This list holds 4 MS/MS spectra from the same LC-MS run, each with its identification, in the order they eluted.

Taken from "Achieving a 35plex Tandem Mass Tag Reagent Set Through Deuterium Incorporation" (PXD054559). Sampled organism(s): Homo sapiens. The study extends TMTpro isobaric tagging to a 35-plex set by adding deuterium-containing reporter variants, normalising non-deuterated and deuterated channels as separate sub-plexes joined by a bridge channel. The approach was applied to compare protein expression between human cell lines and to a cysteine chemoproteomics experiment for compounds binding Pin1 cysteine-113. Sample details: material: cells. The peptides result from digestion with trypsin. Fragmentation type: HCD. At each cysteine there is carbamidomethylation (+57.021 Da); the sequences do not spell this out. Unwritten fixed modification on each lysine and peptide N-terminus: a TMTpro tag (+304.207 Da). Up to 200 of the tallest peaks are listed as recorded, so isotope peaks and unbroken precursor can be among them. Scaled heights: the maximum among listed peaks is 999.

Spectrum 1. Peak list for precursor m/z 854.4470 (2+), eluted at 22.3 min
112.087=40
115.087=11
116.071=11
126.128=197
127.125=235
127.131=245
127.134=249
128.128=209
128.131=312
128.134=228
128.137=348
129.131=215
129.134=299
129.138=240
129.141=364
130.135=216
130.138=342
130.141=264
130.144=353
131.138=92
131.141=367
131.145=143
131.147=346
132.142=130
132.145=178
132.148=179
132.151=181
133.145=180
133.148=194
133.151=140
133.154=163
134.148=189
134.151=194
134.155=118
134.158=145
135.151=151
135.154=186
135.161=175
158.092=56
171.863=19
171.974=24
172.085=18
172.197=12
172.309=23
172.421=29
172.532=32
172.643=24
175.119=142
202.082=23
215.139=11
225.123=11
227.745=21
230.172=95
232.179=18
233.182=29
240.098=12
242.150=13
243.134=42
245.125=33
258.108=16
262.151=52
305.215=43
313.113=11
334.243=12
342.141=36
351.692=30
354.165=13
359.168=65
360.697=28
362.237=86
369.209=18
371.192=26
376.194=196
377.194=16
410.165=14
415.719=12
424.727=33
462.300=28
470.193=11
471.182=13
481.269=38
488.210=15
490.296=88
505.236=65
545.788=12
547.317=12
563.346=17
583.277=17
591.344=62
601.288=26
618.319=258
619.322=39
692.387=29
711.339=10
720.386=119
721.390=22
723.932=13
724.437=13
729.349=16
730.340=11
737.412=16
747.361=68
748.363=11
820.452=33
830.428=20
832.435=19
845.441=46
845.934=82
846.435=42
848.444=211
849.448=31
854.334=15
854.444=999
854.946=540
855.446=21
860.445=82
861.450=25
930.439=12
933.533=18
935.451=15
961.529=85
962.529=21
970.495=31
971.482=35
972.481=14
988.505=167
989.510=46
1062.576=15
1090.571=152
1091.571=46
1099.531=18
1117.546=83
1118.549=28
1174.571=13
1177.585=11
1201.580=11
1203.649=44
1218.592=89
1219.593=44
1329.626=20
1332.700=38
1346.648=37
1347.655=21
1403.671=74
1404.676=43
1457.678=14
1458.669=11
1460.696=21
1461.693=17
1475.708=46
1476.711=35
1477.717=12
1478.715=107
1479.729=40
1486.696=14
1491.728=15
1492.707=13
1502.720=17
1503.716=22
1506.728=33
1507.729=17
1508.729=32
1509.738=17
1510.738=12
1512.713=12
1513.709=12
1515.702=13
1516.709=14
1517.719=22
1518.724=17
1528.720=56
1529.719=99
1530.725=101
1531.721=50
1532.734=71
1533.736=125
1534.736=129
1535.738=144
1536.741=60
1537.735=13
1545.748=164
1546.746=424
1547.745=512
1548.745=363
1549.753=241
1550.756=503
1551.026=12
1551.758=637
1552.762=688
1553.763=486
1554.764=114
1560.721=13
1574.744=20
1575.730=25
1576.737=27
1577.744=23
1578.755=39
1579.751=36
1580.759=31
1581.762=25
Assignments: y1 175.12, y2 262.15, y3 376.19, y4 505.24, y5 618.32, y6 747.36, y7 860.45, y8 988.51, y9 1117.55, y10 1218.59, y11 1346.65, b1 362.24, b2 490.30, b3 591.34, b4 720.39, b5 848.44, b6 961.53, b7 1090.57, b8 1203.65, b9 1332.70, y1-NH3 158.09, y2-NH3 245.13, y3-NH3 359.17, y4-NH3 488.21, y5-NH3 601.29, y6-H2O 729.35, y6-NH3 730.34, y8-H2O 970.50, y8-NH3 971.48, y9-H2O 1099.53, y10-NH3 1201.58, y11-NH3 1329.63, b5-H2O 830.43, a1 334.24, a2 462.30, a3 563.35, a4 692.39, a5 820.45, a6 933.53, a7 1062.58, parent-H2O(2+) 845.44, parent-NH3(2+) 845.93, parent(2+) 854.44, internal-EQL 371.19, Imm-R-NH3 112.09, tag ion 305.22, reporter 126.13, reporter 127.13, reporter 127.13, reporter 127.13, reporter 128.13, reporter 128.13, reporter 128.13, reporter 128.14, reporter 129.13, reporter 129.13, reporter 129.14, reporter 129.14, reporter 130.14, reporter 130.14, reporter 130.14, reporter 130.14, reporter 131.14, reporter 131.14, reporter 131.15, reporter 131.15, reporter 132.14, reporter 132.15, reporter 132.15, reporter 132.15, reporter 133.15, reporter 133.15, reporter 133.15, reporter 133.15, reporter 134.15, reporter 134.15, reporter 134.16, reporter 134.16, reporter 135.15, reporter 135.15, reporter 135.16, y3 isotope 377.19, y5 isotope 619.32, b4 isotope 721.39, y6 isotope 748.36, parent-NH3(2+) isotope 846.44, b5 isotope 849.45, parent(2+) isotope 854.95, parent(2+) 2nd isotope 855.45, y7 isotope 861.45, b6 isotope 962.53, y8-NH3 isotope 972.48, y8 isotope 989.51, b7 isotope 1091.57, y9 isotope 1118.55, y10 isotope 1219.59, y11 isotope 1347.66
What it could be:
#1 GQTEQLELENSR, probability 99%

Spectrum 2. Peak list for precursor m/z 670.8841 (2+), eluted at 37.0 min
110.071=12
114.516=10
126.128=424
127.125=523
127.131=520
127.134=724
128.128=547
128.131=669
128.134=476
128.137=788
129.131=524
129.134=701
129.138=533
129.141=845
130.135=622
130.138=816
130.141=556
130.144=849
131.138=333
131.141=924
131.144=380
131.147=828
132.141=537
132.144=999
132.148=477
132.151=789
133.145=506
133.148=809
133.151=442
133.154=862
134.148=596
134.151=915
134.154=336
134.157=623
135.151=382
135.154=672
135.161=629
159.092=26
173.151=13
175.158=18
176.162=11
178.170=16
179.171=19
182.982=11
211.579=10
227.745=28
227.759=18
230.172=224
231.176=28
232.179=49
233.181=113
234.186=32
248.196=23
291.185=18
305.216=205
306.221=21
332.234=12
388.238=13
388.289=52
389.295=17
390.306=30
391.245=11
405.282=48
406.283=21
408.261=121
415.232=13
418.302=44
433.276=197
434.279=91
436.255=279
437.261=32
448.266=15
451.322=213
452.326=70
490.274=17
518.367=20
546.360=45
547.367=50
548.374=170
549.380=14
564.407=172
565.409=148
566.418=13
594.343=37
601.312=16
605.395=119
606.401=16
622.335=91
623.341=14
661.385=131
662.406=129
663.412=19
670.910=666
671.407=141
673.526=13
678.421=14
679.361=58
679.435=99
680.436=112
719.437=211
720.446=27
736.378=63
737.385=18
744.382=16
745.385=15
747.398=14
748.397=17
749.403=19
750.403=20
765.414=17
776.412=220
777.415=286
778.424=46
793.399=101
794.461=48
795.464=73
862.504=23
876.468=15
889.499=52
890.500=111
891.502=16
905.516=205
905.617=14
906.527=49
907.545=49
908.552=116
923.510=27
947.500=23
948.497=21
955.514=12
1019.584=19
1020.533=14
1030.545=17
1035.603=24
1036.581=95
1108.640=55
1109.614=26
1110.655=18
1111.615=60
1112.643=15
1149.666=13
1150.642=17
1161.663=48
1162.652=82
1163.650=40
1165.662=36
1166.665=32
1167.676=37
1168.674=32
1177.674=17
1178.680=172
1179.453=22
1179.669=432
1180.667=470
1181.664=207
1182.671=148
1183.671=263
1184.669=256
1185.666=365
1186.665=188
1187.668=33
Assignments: y1 451.32, y2 548.37, y3 605.40, y5 719.44, y6 905.52, b1 436.26, b2 622.34, b3 679.36, b4 736.38, b5 793.40, a1 408.26, a2 594.34, Imm-W 159.09, tag ion 305.22, reporter 126.13, reporter 127.13, reporter 127.13, reporter 127.13, reporter 128.13, reporter 128.13, reporter 128.13, reporter 128.14, reporter 129.13, reporter 129.13, reporter 129.14, reporter 129.14, reporter 130.14, reporter 130.14, reporter 130.14, reporter 130.14, reporter 131.14, reporter 131.14, reporter 131.14, reporter 131.15, reporter 132.14, reporter 132.14, reporter 132.15, reporter 132.15, reporter 133.15, reporter 133.15, reporter 133.15, reporter 133.15, reporter 134.15, reporter 134.15, reporter 134.15, reporter 134.16, reporter 135.15, reporter 135.15, reporter 135.16, tag ion isotope 306.22, b1 isotope 437.26, y1 isotope 452.33, y2 isotope 549.38, y3 isotope 606.40, b2 isotope 623.34, y5 isotope 720.45, b4 isotope 737.39, y6 isotope 906.53
What it could be:
#1 MWGGGPK, probability 99%

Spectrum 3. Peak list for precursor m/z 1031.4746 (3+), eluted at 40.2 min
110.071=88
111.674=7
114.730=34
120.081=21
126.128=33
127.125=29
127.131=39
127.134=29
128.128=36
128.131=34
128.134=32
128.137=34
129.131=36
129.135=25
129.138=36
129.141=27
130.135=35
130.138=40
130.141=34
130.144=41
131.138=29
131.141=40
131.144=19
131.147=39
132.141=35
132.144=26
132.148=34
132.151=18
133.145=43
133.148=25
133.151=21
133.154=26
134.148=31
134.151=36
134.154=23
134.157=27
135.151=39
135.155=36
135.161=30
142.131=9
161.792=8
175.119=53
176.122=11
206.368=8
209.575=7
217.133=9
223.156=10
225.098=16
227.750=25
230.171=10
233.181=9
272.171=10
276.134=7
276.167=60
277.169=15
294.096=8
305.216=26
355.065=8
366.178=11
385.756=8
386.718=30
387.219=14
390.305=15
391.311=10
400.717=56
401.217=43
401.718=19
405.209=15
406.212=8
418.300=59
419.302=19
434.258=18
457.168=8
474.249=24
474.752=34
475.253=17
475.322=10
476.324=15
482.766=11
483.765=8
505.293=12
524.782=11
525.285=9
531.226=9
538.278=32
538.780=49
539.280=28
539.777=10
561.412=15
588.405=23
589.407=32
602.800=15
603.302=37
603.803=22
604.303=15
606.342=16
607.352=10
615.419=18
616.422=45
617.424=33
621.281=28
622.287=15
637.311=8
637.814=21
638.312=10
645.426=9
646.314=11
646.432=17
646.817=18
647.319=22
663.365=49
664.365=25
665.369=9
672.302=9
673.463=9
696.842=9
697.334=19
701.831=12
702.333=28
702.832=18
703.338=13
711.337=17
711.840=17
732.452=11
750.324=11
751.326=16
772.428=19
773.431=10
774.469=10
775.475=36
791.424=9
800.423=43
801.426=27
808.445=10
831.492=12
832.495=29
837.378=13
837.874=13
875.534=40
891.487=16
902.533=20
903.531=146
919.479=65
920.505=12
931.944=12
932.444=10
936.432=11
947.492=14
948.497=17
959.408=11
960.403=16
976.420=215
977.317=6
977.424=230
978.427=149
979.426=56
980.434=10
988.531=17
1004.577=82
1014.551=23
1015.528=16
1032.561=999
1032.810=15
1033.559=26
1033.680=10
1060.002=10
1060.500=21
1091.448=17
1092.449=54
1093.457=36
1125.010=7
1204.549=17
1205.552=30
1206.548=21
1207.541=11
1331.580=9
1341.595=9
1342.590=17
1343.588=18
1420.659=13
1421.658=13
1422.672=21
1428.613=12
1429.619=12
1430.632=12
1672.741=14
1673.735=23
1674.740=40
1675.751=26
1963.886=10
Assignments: y1 175.12, y2 276.17, y3 405.21, y5 621.28, y6 750.32, y8 976.42, y9 1091.45, y11 1341.60, y12 1428.61, y14 1672.74, b1 434.26, b2 505.29, b3 606.34, b4 663.37, b5 800.42, b5(2+) 400.72, b6 947.49, b6(2+) 474.25, b7(2+) 538.28, b8(2+) 602.80, b9(2+) 646.31, b10 1420.66, y8-NH3 959.41, b9-H2O(2+) 637.31, b10-H2O(2+) 701.83, b10-NH3(2+) 702.33, b14-NH3(2+) 936.43, a5 772.43, internal-HID 366.18, internal-PFSHID 697.33, Imm-H 110.07, Imm-F 120.08, tag ion 305.22, reporter 126.13, reporter 127.13, reporter 127.13, reporter 127.13, reporter 128.13, reporter 128.13, reporter 128.13, reporter 128.14, reporter 129.13, reporter 129.14, reporter 129.14, reporter 129.14, reporter 130.14, reporter 130.14, reporter 130.14, reporter 130.14, reporter 131.14, reporter 131.14, reporter 131.14, reporter 131.15, reporter 132.14, reporter 132.14, reporter 132.15, reporter 132.15, reporter 133.15, reporter 133.15, reporter 133.15, reporter 133.15, reporter 134.15, reporter 134.15, reporter 134.15, reporter 134.16, reporter 135.15, reporter 135.16, reporter 135.16, y1 isotope 176.12, y2 isotope 277.17, b5(2+) isotope 401.22, b5(2+) 2nd isotope 401.72, y3 isotope 406.21, y5 isotope 622.29, b4 isotope 664.37, b4 2nd isotope 665.37, b10-NH3(2+) isotope 702.83, b10-NH3(2+) 2nd isotope 703.34, a5 isotope 773.43, b5 isotope 801.43, y8 isotope 977.42, y8 2nd isotope 978.43, y8 3rd isotope 979.43, b10 isotope 1421.66, b10 2nd isotope 1422.67, y12 isotope 1429.62, y12 2nd isotope 1430.63, y14 isotope 1673.74, y14 2nd isotope 1674.74, y14 3rd isotope 1675.75
What it could be:
#1 EATGHFQESEPFSHIDPEESEETR, probability 99%

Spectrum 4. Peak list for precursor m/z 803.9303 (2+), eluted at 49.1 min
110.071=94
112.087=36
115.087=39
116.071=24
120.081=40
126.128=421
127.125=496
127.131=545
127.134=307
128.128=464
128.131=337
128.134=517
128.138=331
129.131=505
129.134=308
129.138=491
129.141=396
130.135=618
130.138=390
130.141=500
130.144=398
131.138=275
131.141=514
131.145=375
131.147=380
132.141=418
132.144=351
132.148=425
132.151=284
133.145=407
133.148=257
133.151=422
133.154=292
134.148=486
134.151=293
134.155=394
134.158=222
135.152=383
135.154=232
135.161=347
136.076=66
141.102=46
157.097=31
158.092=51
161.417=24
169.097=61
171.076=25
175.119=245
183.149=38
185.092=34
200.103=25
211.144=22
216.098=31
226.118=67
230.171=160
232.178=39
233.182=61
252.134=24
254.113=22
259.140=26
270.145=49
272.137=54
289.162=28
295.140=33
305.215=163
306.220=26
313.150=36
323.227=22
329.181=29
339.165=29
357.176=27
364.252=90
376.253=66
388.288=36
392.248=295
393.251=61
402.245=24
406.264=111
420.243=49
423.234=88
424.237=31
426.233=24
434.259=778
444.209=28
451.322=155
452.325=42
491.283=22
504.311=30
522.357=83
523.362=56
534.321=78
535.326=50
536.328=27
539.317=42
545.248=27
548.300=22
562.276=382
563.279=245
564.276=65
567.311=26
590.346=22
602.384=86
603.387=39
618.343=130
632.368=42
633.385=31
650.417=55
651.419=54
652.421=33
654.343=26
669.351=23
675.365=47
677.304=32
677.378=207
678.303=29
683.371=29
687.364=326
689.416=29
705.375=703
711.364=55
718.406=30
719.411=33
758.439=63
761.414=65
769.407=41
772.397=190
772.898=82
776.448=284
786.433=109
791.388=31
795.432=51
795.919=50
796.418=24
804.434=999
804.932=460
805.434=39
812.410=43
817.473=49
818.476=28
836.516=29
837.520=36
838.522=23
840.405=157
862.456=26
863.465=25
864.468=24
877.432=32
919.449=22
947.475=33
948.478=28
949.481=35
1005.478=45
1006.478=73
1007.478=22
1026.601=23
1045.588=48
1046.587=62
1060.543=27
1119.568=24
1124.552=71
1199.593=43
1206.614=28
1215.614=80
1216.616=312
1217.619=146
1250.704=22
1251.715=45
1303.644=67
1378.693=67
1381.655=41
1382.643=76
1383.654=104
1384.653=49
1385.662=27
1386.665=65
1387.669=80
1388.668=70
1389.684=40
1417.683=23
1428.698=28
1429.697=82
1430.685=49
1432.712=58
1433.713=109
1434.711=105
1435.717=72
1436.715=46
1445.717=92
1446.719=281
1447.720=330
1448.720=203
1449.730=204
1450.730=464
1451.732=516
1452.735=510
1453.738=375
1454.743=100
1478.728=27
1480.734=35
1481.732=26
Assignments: y1 175.12, y2 289.16, y3 402.25, y4 562.28, y5 677.30, y8 1005.48, y10 1215.61, b1 392.25, b3 602.38, b4 689.42, b5 817.47, b7 1045.59, y1-NH3 158.09, y2-NH3 272.14, y4-NH3 545.25, a1 364.25, Imm-R-NH3 112.09, tag ion 305.22, reporter 126.13, reporter 127.13, reporter 127.13, reporter 127.13, reporter 128.13, reporter 128.13, reporter 128.13, reporter 128.14, reporter 129.13, reporter 129.13, reporter 129.14, reporter 129.14, reporter 130.14, reporter 130.14, reporter 130.14, reporter 130.14, reporter 131.14, reporter 131.14, reporter 131.15, reporter 131.15, reporter 132.14, reporter 132.14, reporter 132.15, reporter 132.15, reporter 133.15, reporter 133.15, reporter 133.15, reporter 133.15, reporter 134.15, reporter 134.15, reporter 134.16, reporter 134.16, reporter 135.15, reporter 135.15, reporter 135.16, tag ion isotope 306.22, b1 isotope 393.25, y4 isotope 563.28, b3 isotope 603.39, b5 isotope 818.48, b7 isotope 1046.59
What it could be:
#1 SPISQLDCLNR, probability 90%